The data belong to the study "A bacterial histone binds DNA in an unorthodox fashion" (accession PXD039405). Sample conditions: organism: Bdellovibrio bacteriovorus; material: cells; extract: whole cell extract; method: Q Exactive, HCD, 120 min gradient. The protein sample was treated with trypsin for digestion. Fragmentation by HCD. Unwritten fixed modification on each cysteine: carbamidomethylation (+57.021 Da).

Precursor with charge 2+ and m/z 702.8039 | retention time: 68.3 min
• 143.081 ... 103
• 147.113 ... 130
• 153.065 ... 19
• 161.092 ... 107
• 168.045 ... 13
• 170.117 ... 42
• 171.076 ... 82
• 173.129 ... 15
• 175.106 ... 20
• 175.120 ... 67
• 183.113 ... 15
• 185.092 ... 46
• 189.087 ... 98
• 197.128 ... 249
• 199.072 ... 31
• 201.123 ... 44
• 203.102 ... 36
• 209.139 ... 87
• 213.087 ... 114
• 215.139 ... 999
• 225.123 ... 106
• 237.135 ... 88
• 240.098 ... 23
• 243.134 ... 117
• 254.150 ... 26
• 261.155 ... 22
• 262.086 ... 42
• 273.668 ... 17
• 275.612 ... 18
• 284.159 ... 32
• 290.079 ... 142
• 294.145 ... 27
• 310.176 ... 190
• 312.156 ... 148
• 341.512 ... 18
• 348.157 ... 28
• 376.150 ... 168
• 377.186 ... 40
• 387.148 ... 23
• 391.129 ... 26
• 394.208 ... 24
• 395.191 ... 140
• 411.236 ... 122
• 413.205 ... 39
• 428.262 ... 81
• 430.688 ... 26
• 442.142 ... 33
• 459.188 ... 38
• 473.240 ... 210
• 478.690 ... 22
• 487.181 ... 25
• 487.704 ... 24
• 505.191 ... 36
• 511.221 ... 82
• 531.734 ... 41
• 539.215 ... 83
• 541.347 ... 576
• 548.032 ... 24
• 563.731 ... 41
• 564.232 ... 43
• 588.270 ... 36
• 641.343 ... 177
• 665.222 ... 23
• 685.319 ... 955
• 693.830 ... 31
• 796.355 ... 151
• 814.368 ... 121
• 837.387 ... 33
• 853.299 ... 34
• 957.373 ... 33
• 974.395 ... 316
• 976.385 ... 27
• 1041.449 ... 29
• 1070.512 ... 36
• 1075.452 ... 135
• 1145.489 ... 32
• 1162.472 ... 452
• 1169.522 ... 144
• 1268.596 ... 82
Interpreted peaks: 147.113 is y1, 161.092 is internal ST-CO, 171.076 is internal ST-H2O, 173.129 is internal IS-CO, 183.113 is internal IS-H2O, 185.092 is internal PD-CO, 189.087 is internal ST, 201.123 is internal IS, 213.087 is internal PD, 215.139 is a2, 225.123 is b2-H2O, 243.134 is b2, 262.086 is internal TC, 290.079 is internal CE, 310.176 is y2, 312.156 is b3-H2O, 376.150 is internal PDY, 391.129 is internal TCE, 413.205 is b4-H2O, 473.240 is y3, 478.690 is y7-H2O 2+, 487.704 is y7 2+, 505.191 is internal EPDY, 539.215 is internal PDYY, 588.270 is y4, 685.319 is y5, 796.355 is y6-H2O, 814.368 is y6, 957.373 is y7-NH3, 974.395 is y7, 1075.452 is y8, 1162.472 is y9
Rank 1: EISTCEPDYYK
Conf.: 0.99
Mods: only the fixed ones
Elemental formula: C61H89N13O23S
Calculated mass: 1403.5915 Da
Intensity explained: 64%
Bonds covered: 9 of 10
Species: Bdellovibrio bacteriovorus